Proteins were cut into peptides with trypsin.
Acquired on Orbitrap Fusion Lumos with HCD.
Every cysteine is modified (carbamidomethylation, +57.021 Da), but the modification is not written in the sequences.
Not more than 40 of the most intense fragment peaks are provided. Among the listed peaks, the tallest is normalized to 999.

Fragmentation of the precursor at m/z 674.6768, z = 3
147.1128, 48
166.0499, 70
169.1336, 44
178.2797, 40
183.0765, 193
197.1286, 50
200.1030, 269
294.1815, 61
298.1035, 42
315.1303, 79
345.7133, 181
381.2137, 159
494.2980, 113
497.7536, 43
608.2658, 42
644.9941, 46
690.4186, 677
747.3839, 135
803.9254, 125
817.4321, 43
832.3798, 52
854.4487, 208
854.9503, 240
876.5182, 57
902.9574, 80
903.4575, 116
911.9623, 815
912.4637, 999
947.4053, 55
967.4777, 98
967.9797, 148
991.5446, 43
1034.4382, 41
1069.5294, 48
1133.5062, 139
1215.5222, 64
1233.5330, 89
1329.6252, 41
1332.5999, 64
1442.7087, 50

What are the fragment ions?
y1+	147.1128
internal-VP-CO	169.1336
b2-NH3+	183.0765
internal-VP	197.1286
b2+	200.1030
y2+	294.1815
b3-NH3+	298.1035
b3+	315.1303
y6++	345.7133
y3+	381.2137
y4+	494.2980
b12-H2O++	608.2658
y6+	690.4186
y14++	747.3839
y15++	803.9254
y16++	854.4487
y16++ 13C	854.9503
y8+	876.5182
y17-H2O++	902.9574
y17-NH3++	903.4575
y17++	911.9623
y17++ 13C	912.4637
y18-NH3++	967.4777
y18-NH3++ 13C	967.9797
y9+	991.5446
b12-H2O+	1215.5222
b12+	1233.5330
b13+	1332.5999

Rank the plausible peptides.
AQDTISRGSDDSVPVISFK
Match probability: 99%

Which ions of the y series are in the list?
y1, y2, y3, y4, y6, y8, y9, y14, y15, y16 and y17.

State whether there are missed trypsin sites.
The count is 1, after R7.

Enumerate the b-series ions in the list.
b2, b3, b12 and b13.